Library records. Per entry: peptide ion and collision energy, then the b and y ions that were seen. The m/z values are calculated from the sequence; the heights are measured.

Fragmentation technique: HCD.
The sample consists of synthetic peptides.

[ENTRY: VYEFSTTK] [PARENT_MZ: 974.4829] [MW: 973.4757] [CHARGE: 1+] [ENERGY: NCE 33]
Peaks
147.113: 210 (y1)
248.160: 460 (y2)
263.139: 959 (b2)
349.208: 559 (y3)
392.182: 999 (b3)
436.240: 829 (y4)
539.250: 150 (b4)
583.309: 849 (y5)
626.282: 80 (b5)
712.351: 460 (y6)
875.415: 240 (y7)

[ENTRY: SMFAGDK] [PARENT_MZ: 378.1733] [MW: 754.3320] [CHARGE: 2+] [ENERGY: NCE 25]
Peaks
147.113: 50 (y1)
219.080: 160 (b2)
262.140: 50 (y2)
269.137: 40 (y5 2+)
319.161: 170 (y3)
334.657: 10 (y6 2+)
366.148: 20 (b3)
390.198: 240 (y4)
537.267: 999 (y5)
668.307: 60 (y6)

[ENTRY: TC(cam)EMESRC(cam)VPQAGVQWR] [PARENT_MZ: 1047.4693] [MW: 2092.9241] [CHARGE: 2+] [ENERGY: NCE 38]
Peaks
175.119: 410 (y1)
262.086: 220 (b2)
361.198: 70 (y2)
391.128: 340 (b3)
522.169: 70 (b4)
645.347: 80 (y5)
678.851: 60 (y11 2+)
716.384: 70 (y6)
722.367: 380 (y12 2+)
852.409: 240 (y14 2+)
916.930: 50 (y15 2+)
941.495: 999 (y8)
1040.564: 250 (y9)
1153.443: 230 (b9)
1200.594: 260 (y10)

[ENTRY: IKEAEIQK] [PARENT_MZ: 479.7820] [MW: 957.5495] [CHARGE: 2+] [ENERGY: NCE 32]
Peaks
147.113: 100 (y1)
242.186: 120 (b2)
259.153: 20 (y4 2+)
275.171: 150 (y2)
371.229: 80 (b3)
388.255: 140 (y3)
423.240: 549 (y7 2+)
517.298: 50 (y4)
571.309: 140 (b5)
588.335: 260 (y5)
684.393: 50 (b6)
717.378: 999 (y6)
812.451: 20 (b7)
845.473: 370 (y7)

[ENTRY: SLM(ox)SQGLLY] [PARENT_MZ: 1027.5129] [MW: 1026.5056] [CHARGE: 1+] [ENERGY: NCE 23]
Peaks
348.159: 50 (b3)
435.191: 30 (b4)
563.249: 220 (b5)
593.329: 80 (y5)
620.271: 210 (b6)
680.361: 130 (y6)
733.355: 859 (b7)
827.397: 100 (y7)
846.439: 999 (b8)

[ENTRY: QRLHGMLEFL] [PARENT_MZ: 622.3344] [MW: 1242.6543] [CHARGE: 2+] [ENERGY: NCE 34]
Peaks
132.102: 200 (y1)
279.170: 470 (y2)
285.167: 100 (b2)
296.669: 679 (b5 2+)
362.190: 919 (b6 2+)
398.251: 80 (b3)
418.732: 619 (b7 2+)
483.253: 999 (b8 2+)
535.310: 300 (b4)
556.787: 140 (b9 2+)
592.331: 270 (b5)
723.372: 629 (b6)
836.456: 330 (b7)
846.418: 20 (y7)
965.499: 849 (b8)
1112.567: 60 (b9)

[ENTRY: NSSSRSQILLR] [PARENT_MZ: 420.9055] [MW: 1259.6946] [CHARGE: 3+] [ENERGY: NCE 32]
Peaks
175.119: 320 (y1)
201.147: 20 (y3 2+)
202.082: 90 (b2)
288.203: 270 (y2)
310.143: 30 (b6 2+)
401.287: 599 (y3)
443.285: 60 (y7 2+)
486.801: 659 (y8 2+)
514.371: 240 (y4)
530.317: 999 (y9 2+)
573.833: 769 (y10 2+)
619.279: 10 (b6)
642.430: 40 (y5)
729.462: 120 (y6)

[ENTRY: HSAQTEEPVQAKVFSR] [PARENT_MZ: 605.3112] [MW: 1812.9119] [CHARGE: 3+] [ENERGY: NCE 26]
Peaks
175.119: 70 (y1)
225.098: 629 (b2)
354.214: 80 (y6 2+)
392.167: 90 (b7 2+)
409.219: 100 (y3)
418.243: 110 (y7 2+)
490.228: 80 (b9 2+)
508.288: 350 (y4)
516.303: 959 (y9 2+)
580.825: 110 (y10 2+)
636.383: 270 (y5)
654.284: 270 (b6)
695.870: 100 (y12 2+)
703.357: 110 (b13 2+)
707.420: 490 (y6)
759.899: 190 (y13 2+)
783.327: 919 (b7)
795.418: 999 (y14 2+)
835.478: 559 (y7)
838.934: 879 (y15 2+)
979.448: 200 (b9)
1031.600: 270 (y9)

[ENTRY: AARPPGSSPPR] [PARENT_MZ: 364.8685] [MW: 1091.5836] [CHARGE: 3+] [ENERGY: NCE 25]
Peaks
143.081: 80 (b2)
175.119: 180 (y1)
185.116: 290 (y3 2+)
198.621: 30 (b4 2+)
228.632: 80 (y4 2+)
247.148: 10 (b5 2+)
272.172: 340 (y2)
275.658: 160 (b6 2+)
299.183: 220 (b3)
319.174: 70 (b7 2+)
349.185: 40 (y7 2+)
362.690: 30 (b8 2+)
369.224: 999 (y3)
396.235: 130 (b4)
397.711: 50 (y8 2+)
456.257: 300 (y4)
475.762: 599 (y9 2+)
511.281: 719 (y10 2+)
543.289: 180 (y5)
550.310: 370 (b6)
600.310: 190 (y6)
637.342: 240 (b7)
697.363: 40 (y7)
724.374: 80 (b8)
794.416: 50 (y8)